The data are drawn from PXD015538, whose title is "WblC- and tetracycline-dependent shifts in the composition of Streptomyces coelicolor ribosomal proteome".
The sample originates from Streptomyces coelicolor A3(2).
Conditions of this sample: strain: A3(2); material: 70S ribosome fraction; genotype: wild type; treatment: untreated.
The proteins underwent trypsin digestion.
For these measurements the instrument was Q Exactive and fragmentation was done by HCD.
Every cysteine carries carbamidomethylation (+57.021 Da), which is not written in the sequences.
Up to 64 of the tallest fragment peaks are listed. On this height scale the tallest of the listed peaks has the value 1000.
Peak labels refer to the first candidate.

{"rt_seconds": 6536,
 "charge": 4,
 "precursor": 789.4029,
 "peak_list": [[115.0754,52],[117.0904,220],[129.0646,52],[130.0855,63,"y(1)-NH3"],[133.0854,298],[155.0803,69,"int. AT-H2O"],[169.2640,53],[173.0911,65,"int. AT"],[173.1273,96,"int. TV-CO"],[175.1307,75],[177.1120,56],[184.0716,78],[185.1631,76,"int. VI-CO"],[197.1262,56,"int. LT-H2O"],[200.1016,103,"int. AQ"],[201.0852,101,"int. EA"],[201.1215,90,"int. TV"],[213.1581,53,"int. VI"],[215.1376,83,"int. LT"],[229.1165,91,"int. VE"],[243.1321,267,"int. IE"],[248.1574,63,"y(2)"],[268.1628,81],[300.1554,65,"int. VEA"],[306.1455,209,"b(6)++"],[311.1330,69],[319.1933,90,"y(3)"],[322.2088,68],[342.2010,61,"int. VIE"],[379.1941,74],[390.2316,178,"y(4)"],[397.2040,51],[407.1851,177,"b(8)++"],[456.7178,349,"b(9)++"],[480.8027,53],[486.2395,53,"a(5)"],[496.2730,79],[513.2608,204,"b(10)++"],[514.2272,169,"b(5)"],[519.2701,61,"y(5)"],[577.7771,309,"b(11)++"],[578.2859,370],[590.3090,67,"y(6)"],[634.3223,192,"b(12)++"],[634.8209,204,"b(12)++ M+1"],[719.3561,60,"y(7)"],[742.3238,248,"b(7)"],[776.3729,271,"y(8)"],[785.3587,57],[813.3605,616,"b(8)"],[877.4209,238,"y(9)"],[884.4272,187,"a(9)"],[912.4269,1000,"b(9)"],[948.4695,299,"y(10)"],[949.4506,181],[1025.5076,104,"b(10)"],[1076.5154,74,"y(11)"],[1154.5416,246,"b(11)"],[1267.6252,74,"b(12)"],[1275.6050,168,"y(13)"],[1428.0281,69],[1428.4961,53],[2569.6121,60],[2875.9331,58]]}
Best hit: RGDNAPMAVIELVEALTVAQQATGEAEAATK
Certainty: very strong, 99%
Other contenders: none
PTMs: none
Backbone bonds with an ion: 19 of 30
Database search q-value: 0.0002
Organism: Streptomyces coelicolor
Measured neutral mass: 3153.582 Da
Residues the ladder does not order: R1-A5, V13-V18, A19-Q20, T30-K31